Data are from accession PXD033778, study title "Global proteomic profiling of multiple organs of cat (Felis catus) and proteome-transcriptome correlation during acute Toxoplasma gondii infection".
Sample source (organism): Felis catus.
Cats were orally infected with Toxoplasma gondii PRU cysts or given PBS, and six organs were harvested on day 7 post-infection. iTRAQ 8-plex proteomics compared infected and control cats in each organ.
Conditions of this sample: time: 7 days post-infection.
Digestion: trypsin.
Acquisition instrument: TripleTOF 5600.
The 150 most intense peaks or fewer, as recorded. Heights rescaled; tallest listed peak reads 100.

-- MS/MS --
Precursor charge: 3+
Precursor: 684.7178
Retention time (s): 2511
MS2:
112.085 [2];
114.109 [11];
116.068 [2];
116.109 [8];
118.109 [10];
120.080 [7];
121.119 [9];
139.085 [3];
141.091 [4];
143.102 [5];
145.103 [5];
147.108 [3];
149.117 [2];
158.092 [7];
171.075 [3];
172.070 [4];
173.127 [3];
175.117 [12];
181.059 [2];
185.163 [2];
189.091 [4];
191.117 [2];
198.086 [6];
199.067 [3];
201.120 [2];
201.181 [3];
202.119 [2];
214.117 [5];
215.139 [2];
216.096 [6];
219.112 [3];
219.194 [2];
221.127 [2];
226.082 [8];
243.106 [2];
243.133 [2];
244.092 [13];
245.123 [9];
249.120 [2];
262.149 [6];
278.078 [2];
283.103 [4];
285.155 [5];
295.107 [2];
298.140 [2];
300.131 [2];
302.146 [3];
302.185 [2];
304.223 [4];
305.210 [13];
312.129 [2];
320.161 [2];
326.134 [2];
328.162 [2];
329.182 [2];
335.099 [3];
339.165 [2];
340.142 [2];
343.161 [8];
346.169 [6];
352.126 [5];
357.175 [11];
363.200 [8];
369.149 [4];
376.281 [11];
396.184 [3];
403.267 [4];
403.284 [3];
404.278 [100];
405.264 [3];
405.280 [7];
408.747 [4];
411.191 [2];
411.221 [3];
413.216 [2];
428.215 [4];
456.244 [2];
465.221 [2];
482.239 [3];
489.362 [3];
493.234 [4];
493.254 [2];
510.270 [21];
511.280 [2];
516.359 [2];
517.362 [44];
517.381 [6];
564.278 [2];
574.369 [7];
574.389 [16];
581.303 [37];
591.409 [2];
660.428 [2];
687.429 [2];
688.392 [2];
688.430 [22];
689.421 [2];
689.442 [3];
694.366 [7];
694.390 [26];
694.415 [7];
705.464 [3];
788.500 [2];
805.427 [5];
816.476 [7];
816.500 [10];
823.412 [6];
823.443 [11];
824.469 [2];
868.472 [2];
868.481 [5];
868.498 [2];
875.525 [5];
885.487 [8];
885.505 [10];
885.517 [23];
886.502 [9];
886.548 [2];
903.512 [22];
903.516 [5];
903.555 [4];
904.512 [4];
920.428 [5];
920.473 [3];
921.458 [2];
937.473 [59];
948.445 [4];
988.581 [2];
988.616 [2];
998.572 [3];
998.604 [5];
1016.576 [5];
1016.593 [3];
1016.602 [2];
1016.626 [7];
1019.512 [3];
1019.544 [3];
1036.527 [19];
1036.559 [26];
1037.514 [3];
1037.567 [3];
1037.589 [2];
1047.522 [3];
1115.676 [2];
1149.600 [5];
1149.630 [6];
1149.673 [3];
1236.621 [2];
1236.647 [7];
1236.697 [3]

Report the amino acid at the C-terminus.
Arginine, i.e. R.

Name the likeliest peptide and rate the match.
[iTRAQ8plex]-VIGNQSLVNELAFTSR
Confidence: secure

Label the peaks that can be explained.
112.09: immonium R-17 | 114.11: reporter | 116.11: reporter | 118.11: reporter | 121.12: reporter | 158.09: y1-17 | 172.07: internal-GN | 175.12: y1 | 191.12: internal-AF-28 | 198.09: internal-QS-18 | 214.12: internal-VN | 215.14: internal-EL-28 | 216.10: internal-QS | 219.11: internal-AF | 226.08: internal-NE-18 | 243.11: internal-NQ | 243.13: internal-EL | 244.09: internal-NE | 245.12: y2-17 | 262.15: y2 | 285.16: internal-IGN | 300.13: internal-GNQ | 305.21: cleaved tag | 320.16: internal-AFT | 329.18: internal-QSL | 339.17: internal-NEL-18 | 343.16: internal-VNE | 346.17: y3-17 | 357.18: internal-NEL | 363.20: y3 | 376.28: a1 | 404.28: b1 | 405.28: b1 isotope | 413.22: internal-IGNQ | 428.22: internal-NELA | 456.24: internal-LVNE | 489.36: a2 | 493.23: y4-17 | 510.27: y4 | 517.36: b2 | 564.28: y5-17 | 574.39: b3 | 581.30: y5 | 688.43: b4 | 694.39: y6 | 805.43: y7-18 | 816.50: b5 | 823.44: y7 | 875.53: a6 | 885.51: b6-18 | 886.50: b6-18 isotope | 903.52: b6 | 904.51: b6 isotope | 920.43: y8-17 | 937.47: y8 | 998.60: b7-18 | 1016.59: b7 | 1019.51: y9-17 | 1036.53: y9 | 1115.68: b8 | 1149.63: y10 | 1236.65: y11

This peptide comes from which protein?
Enoyl-CoA hydratase 1 (ECH1, A0ABI8AAK7), residues 207 to 222.

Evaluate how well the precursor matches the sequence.
The computed m/z is 684.7179; the error is therefore -0.1 ppm.

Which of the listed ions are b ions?
b1, b2, b3, b4, b5, b6, b7 and b8.

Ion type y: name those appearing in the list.
y1, y2, y3, y4, y5, y6, y7, y8, y9, y10 and y11.